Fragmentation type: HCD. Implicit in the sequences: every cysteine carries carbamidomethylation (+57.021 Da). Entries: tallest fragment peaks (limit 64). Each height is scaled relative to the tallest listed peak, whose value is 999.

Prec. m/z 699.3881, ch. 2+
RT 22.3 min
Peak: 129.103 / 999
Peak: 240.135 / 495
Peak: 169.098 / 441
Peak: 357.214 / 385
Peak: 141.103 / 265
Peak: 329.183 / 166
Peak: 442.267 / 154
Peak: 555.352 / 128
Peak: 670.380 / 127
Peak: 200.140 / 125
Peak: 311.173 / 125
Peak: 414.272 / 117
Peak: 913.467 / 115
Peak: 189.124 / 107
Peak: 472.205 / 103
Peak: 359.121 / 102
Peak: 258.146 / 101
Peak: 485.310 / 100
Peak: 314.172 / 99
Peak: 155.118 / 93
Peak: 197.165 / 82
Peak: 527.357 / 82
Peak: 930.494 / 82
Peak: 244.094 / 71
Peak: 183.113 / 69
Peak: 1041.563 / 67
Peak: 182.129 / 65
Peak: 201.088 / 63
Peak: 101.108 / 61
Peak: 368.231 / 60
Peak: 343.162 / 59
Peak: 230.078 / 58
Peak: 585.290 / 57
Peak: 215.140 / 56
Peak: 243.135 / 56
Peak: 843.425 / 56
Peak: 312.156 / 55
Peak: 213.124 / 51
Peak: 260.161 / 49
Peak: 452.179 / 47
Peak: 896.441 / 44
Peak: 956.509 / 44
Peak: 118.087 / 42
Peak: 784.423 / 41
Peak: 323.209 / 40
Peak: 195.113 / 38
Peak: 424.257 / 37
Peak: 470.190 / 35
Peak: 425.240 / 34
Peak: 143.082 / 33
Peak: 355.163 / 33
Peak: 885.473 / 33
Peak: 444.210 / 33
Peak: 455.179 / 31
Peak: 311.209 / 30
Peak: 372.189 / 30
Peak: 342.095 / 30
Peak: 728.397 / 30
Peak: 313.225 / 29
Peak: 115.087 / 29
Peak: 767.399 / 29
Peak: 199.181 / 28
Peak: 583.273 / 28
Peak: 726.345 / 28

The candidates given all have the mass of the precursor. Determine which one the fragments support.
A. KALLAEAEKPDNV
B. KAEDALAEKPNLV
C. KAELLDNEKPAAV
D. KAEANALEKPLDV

KAELLDNEKPAAV, labeled C.

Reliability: very high
Peak annotations: a1 101.11 | y1 118.09 | b2-H2O 182.13 | b2-NH3 183.11 | y2 189.12 | b2 200.14 | internal PAA 240.14 | y3 260.16 | b3-H2O 311.17 | b3-NH3 312.16 | internal AEL 314.17 | b3 329.18 | internal LDN 343.16 | y4 357.21 | internal DNE 359.12 | internal KPAA 368.23 | internal NEK 372.19 | a4 414.27 | b4-H2O 424.26 | b4-NH3 425.24 | b4 442.27 | internal LDNE 472.21 | y5 485.31 | a5 527.36 | b5 555.35 | b6 670.38 | y7 728.40 | b7-NH3 767.40 | b7 784.42 | y8 843.43 | a8 885.47 | b8-NH3 896.44 | b8 913.47 | y9 956.51 | b9 1041.56